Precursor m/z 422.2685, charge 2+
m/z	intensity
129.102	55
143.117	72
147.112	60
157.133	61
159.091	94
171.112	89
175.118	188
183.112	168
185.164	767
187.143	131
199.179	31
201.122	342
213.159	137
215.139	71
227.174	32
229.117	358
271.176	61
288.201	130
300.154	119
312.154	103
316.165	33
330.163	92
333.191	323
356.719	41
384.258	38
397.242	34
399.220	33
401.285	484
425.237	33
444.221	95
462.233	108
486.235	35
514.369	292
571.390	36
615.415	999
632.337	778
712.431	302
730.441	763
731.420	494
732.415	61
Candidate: LDTLILR, probability 99%
Formula: C38H70N10O11 | Calculated mass: 842.5226 Da | Mass error: -0.1 ppm | Bond coverage: 6 of 6 | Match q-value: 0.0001 | Neutral mass: 842.522 Da
Marked peaks:
129.102	55	?
143.117	72	?
147.112	60	?
157.133	61	?
159.091	94	?
171.112	89	?
175.118	188	y1
183.112	168	?
185.164	767	?
187.143	131	internal-TL-CO
199.179	31	internal-LI-CO
201.122	342	a2
213.159	137	?
215.139	71	internal-TL
227.174	32	internal-LI
229.117	358	b2
271.176	61	y2-NH3
288.201	130	y2
300.154	119	?
312.154	103	b3-H2O
316.165	33	?
330.163	92	b3
333.191	323	?
356.719	41	y6-H2O^2+
384.258	38	y3-NH3
397.242	34	?
399.220	33	?
401.285	484	y3
425.237	33	b4-H2O
444.221	95	?
462.233	108	?
486.235	35	?
514.369	292	y4
571.390	36	?
615.415	999	y5
632.337	778	?
712.431	302	y6-H2O
730.441	763	y6
731.420	494	?
732.415	61	?

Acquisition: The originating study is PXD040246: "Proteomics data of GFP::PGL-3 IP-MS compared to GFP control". Sample organism: Caenorhabditis elegans. The digest was prepared with trypsin. These are HCD spectra acquired on Orbitrap Exploris 480.